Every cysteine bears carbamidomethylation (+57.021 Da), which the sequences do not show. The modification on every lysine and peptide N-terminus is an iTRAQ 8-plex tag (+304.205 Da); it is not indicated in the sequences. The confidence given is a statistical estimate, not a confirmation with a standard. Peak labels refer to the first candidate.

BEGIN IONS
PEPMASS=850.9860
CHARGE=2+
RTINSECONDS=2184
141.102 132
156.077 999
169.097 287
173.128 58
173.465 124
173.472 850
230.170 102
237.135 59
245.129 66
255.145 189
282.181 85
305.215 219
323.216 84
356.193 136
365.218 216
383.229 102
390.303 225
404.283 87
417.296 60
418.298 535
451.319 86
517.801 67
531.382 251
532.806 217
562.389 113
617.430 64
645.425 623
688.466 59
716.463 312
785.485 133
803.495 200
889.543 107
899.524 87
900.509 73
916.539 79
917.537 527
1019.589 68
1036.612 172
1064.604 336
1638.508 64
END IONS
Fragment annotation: y1 = 156.077, y2 = 255.145, y3 = 356.193, b1 = 418.298, b2 = 531.382, b3 = 645.425, b4 = 716.463, b5 = 803.495, b6 = 917.537, b7 = 1064.604, y2-H2O = 237.135, b5-H2O = 785.485, b6-H2O = 899.524, b6-NH3 = 900.509, a1 = 390.303, a3 = 617.430, a4 = 688.466, a6 = 889.543, a7 = 1036.612, int. PA-CO = 141.102, int. PA = 169.097, int. FP = 245.129, int. PAI = 282.181, int. PAIT = 383.229, cleaved tag = 305.215
Proposed peptide: LLNASNFPAITVH
Estimated confidence: confident
PTMs: only the fixed ones | Error: +0.6 ppm | Intensity explained: 72% | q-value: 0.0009 | Organism: Saccharomyces cerevisiae | Order taken from the database: P8-I10

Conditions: The sample derives from Saccharomyces cerevisiae. Enzyme: trypsin. Fragmented by HCD.